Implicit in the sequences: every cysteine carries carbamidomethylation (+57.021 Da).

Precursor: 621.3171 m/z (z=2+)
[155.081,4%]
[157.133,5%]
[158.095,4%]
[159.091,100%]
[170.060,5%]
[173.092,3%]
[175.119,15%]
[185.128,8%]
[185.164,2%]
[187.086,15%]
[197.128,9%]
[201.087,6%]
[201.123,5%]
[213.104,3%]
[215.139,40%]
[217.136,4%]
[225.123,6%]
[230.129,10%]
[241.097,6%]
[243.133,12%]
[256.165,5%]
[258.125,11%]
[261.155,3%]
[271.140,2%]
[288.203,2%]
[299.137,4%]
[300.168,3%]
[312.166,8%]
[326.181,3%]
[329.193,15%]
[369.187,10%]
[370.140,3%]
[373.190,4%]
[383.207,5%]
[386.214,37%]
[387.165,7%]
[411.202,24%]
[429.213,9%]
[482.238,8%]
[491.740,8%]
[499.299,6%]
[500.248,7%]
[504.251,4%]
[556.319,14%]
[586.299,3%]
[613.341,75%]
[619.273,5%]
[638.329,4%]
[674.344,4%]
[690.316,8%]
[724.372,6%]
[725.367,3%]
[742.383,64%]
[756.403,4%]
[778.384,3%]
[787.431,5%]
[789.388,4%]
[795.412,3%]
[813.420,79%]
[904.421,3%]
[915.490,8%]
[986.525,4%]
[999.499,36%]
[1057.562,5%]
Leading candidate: ELWAEGGIGPGR
Est. probability: 99%
Mods: none
Calculated monoisotopic mass: 1240.6200 Da
Mass error: -0.3 ppm
Share of listed intensity explained: 80%
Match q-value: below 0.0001
Protein match: Acetyltransferase, GNAT family (SPO3758, Q5LM05)
Location: 122-133
Species: Ruegeria pomeroyi
Order taken from the database: E1-L2, P10-G11
Interpreted peaks:
175.119 → y(1) +R
329.193 → y(3) +PG
386.214 → y(4) +G
499.299 → y(5) +I
556.319 → y(6) +G
613.341 → y(7) +G
742.383 → y(8) +E
813.420 → y(9) +A
999.499 → y(10) +W
243.133 → b(2) +EL
429.213 → b(3) +W
500.248 → b(4) +A
158.095 → y(1)-NH3
312.166 → y(3)-NH3
369.187 → y(4)-NH3
724.372 → y(8)-H2O
795.412 → y(9)-H2O
491.740 → y(10)-NH3++
225.123 → b(2)-H2O
411.202 → b(3)-H2O
482.238 → b(4)-H2O
215.139 → a(2)
155.081 → int GP
173.092 → int AE-CO
201.087 → int AE
230.129 → int WA-CO
258.125 → int WA
300.168 → int LW
387.165 → int WAE
159.091 → immonium W
Probable second peptide in the scan: LAAAGALEEAGLR/2 at m/z 621.35, with b(2) 185.128, b(3) 256.165, y(2) 288.203, y(6) 674.344, y(7) 787.431, y(9) 915.490, y(10) 986.525, y(11) 1057.562

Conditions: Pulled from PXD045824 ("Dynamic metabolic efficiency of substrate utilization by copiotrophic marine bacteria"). Species in the dataset: Alteromonas macleodii and Ruegeria pomeroyi DSS-3. The sample: strain: DSS-3; material: cells; medium: acetate. Digestion of the proteins employed trypsin. The instrument used was Orbitrap Fusion.